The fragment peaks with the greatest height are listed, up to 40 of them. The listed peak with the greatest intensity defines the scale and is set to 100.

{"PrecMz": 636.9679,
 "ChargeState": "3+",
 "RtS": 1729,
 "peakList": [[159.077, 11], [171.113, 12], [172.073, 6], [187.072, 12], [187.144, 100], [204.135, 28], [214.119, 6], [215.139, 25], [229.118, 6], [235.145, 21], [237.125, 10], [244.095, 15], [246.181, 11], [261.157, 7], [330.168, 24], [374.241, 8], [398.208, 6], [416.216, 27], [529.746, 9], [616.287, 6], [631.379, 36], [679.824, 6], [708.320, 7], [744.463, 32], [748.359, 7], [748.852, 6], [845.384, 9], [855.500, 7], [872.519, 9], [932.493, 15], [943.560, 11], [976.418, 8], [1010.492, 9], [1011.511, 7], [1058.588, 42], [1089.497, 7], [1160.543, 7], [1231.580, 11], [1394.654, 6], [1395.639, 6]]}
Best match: IGNETYAALMHYEPN(+0.98)GK (confidence 0.98)
Modifications: deamidation on N15
Chemical formula: C84H125N21O28S
Error: +5.0 ppm
Share of listed intensity explained: 23%
Precursor neutral mass: 1907.882 Da
Residues whose order the peaks leave open: I1-G2, N3-E4, Y12-E13, P14-N15, G16-K17
Fragment assignments: b2 171.113 | y2 204.135 | y4 416.216 | y11^2 616.287 | y6 708.320 | y13^2 748.359 | y7 845.384 | y8 976.418 | y9 1089.497 | y10 1160.543 | y11 1231.580 | y12 1394.654

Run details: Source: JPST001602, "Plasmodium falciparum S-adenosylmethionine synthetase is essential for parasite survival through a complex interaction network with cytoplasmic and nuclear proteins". Biotin labelling (50 µM); streptavidin bead enrichment; SP3 tryptic digestion; nanoLC on HSS-T3 C18 with a 40-min gradient; Orbitrap Exploris 480 positive-mode DDA Top10; label-free quantification in MaxQuant; three technical replicates. Sample conditions: organism: Plasmodium falciparum; strain: NF54; extract: streptavidin pull-down of biotinylated proteins; method: nanoLC-MS/MS Orbitrap Exploris 480 DDA positive mode. The peptides come from proteins digested with trypsin. How were the ions fragmented? By HCD.